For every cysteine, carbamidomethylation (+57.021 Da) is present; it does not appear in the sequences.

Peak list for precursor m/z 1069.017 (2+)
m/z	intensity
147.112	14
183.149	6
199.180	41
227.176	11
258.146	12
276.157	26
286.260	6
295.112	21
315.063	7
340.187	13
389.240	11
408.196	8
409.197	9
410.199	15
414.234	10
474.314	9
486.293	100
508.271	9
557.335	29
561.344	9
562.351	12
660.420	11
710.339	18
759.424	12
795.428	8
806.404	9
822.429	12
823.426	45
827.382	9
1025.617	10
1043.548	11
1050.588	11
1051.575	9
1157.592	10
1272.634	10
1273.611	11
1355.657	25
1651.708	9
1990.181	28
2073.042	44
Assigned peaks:
147.112	y1
199.180	a2
227.176	b2
258.146	y2-H2O
276.157	y2
295.112	internal-FM[Oxidation]
340.187	internal-PLE
389.240	y3
486.293	y4
557.335	y5
710.339	y12(2+)
759.424	y7
827.382	y14(2+)
1043.548	y9
1157.592	y10
1272.634	y11
1355.657	y12-CH4SO
Assignment: LLEGASFM[Oxidation]DNHFTTAPLEK 0.99
PTMs: oxidation on M8
Explained intensity: 55%
Cleavages seen: 12 of 18
Precursor neutral mass: 2136.019 Da

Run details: Species listed for the study: Spodoptera frugiperda and Trichoplusia ni. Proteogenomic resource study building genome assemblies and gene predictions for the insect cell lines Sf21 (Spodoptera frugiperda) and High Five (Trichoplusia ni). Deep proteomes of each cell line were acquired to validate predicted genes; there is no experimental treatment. The protease here was trypsin. These are deconvoluted peaks, so an ion of higher charge, the precursor included, can appear at its 1+ m/z.